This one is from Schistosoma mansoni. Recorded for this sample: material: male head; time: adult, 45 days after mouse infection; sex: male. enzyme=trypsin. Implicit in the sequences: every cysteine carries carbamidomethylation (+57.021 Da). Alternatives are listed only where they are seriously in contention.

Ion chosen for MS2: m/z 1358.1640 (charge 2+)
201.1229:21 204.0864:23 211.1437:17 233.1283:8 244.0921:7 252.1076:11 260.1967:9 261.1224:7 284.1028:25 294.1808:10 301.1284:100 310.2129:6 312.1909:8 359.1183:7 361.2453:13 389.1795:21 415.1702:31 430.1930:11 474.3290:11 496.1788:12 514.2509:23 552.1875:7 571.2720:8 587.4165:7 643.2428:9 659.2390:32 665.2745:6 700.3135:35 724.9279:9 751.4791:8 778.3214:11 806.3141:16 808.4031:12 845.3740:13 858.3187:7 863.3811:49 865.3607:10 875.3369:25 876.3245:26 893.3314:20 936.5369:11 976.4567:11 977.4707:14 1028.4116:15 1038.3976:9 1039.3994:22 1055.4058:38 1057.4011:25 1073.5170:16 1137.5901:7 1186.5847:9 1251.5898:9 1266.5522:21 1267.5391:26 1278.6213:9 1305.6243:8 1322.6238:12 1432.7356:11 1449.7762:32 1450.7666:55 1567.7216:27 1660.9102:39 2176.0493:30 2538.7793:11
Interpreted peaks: y2 = 260.1967, y3 = 361.2453, y4 = 474.3290, y5 = 587.4165, y8 = 936.5369, y13 = 1449.7762, b2 = 301.1284, b3 = 415.1702, b5 = 659.2390, b6 = 806.3141, b7 = 893.3314, b10 = 1266.5522, y13-NH3 = 1432.7356, b7-H2O = 875.3369, b7-NH3 = 876.3245, b8-H2O = 1038.3976, internal PIT-H2O = 294.1808, internal PIT = 312.1909, internal NED = 359.1183, internal HNED = 496.1788, internal PITSD = 514.2509, internal PITSDG = 571.2720
Match: YHNEDFSYPIPITSDGEYILTLK 0.99
Elemental formula: C126H183N27O40
Calculated mass: 2714.3116 Da
Precursor mass error: +0.7 ppm
Matched intensity: 38%
Bonds covered: 11 of 22
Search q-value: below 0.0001
From protein: Malectin domain-containing protein (A0A5K4F9E9)
Location: 29-51
Species: Schistosoma mansoni
Precursor neutral mass: 2714.313 Da
Residues whose order the peaks leave open: Y1-H2, E4-D5, Y8-I10, P11-D15, G16-Y18, L22-K23